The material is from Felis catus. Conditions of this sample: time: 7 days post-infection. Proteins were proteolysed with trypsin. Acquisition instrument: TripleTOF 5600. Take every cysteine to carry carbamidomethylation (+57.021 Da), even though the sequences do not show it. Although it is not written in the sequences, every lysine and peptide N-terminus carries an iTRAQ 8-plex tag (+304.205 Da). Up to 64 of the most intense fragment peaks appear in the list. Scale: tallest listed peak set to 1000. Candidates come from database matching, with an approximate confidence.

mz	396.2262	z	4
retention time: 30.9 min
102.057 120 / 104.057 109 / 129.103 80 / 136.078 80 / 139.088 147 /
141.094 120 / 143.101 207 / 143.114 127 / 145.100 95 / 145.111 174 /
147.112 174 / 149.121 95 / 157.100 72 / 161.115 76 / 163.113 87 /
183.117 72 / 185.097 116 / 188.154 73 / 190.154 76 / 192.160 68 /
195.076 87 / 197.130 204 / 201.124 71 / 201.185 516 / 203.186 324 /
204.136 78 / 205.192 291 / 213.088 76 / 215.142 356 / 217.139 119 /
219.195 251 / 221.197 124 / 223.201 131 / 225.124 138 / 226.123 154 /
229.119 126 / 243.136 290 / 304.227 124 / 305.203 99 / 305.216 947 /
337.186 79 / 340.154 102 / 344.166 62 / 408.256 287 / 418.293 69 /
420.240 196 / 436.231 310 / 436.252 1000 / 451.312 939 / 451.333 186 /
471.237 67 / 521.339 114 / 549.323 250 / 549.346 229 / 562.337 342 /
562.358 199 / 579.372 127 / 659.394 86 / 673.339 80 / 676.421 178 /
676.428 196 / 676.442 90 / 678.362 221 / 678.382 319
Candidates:
#1 MLELDPQK (prob. 90%)
Modifications: only the fixed ones
Elemental formula: C56[13C]14H120N16[15N]2O20S
Calculated monoisotopic mass: 1580.9057 Da
Mass error: -19.0 ppm
Source protein: Acetyl-CoA acetyltransferase, mitochondrial (ACAT1, A0ABI7XE45)
Location: 366-373
Species: Felis catus
Ions assigned:
- y1, 451.312
- y2, 579.372
- y3, 676.428
- b1, 436.252
- b2, 549.346
- b3, 678.382
- y2-NH3, 562.358
- y3-NH3, 659.394
- a1, 408.256
- a2, 521.339